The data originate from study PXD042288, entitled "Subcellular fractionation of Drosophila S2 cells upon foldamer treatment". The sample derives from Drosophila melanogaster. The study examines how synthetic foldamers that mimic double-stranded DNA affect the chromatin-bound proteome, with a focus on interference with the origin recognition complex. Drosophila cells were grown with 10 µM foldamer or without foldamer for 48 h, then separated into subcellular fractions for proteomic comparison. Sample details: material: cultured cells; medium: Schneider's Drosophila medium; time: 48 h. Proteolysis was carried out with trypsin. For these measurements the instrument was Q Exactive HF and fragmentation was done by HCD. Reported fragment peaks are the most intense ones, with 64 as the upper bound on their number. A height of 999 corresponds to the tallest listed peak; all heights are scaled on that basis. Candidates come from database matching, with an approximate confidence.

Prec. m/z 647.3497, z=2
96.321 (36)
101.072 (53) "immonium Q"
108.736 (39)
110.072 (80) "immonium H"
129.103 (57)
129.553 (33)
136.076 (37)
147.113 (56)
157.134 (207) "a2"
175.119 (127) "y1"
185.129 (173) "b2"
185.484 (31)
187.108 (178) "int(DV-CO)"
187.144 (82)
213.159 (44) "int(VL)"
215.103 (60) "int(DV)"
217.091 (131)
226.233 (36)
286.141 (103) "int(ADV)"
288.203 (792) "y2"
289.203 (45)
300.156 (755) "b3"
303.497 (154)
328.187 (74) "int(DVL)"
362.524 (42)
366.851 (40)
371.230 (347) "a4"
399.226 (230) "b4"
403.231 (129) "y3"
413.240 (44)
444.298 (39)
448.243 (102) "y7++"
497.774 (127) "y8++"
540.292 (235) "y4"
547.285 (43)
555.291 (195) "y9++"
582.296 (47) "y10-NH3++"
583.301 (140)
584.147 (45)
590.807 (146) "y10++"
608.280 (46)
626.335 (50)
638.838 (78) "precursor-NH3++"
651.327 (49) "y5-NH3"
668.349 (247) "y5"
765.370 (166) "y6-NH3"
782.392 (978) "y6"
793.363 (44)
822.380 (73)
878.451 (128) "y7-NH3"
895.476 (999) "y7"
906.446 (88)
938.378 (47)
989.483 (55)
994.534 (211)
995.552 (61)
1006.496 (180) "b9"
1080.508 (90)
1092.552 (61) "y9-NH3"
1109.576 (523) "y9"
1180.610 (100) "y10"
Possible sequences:
#1 LADVLNQHDLR (prob. 99%)
Modifications: none | Theoretical neutral mass: 1292.6837 Da | Source protein: Actin-related protein 2/3 complex subunit (Arpc1, O97182) | Residues: 47-57 | Organism: Drosophila melanogaster | Measured neutral mass: 1292.685 Da | Order not shown by the fragments: none